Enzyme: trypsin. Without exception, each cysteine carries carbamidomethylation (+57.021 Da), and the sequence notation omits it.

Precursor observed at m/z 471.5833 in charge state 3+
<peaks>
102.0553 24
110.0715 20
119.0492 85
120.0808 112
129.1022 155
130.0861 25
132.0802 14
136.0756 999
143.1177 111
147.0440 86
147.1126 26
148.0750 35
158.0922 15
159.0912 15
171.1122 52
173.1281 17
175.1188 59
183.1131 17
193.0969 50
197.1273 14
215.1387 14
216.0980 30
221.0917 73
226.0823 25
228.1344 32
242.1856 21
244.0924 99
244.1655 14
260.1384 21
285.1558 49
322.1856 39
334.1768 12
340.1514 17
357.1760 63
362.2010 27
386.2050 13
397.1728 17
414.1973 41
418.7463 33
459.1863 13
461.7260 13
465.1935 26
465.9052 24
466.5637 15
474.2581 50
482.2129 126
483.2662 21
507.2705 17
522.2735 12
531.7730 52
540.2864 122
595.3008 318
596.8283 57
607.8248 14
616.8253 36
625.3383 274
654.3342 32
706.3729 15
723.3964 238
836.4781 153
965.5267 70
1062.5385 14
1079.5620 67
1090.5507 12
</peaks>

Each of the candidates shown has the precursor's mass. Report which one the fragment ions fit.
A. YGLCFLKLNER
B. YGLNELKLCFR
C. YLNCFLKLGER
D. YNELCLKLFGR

B
Tally of matched b and y ions: 7 for A, 16 for B, 3 for C and 2 for D.

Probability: 0.99
Assignments: immonium E at 102.0553; immonium F at 120.0808; immonium Y at 136.0756; internal-GL-28 at 143.1177; y1-17 at 158.0922; internal-GL at 171.1122; y1 at 175.1188; a2 at 193.0969; internal-NE-28 at 216.0980; b2 at 221.0917; internal-NE-18 at 226.0823; internal-LN at 228.1344; internal-LK at 242.1856; internal-NE at 244.0924; internal-GLN at 285.1558; y2 at 322.1856; b3 at 334.1768; internal-LNE at 357.1760; y5^2+ at 362.2010; internal-GLNE at 414.1973; y6^2+ at 418.7463; y3-17 at 465.1935; p-17^3+ at 465.9052; y7-18^2+ at 474.2581; y3 at 482.2129; y7^2+ at 483.2662; y8-17^2+ at 531.7730; y8^2+ at 540.2864; y4 at 595.3008; y9^2+ at 596.8283; y10-17^2+ at 616.8253; y10^2+ at 625.3383; y5-17 at 706.3729; y5 at 723.3964; y6 at 836.4781; y7 at 965.5267; y8-17 at 1062.5385; y8 at 1079.5620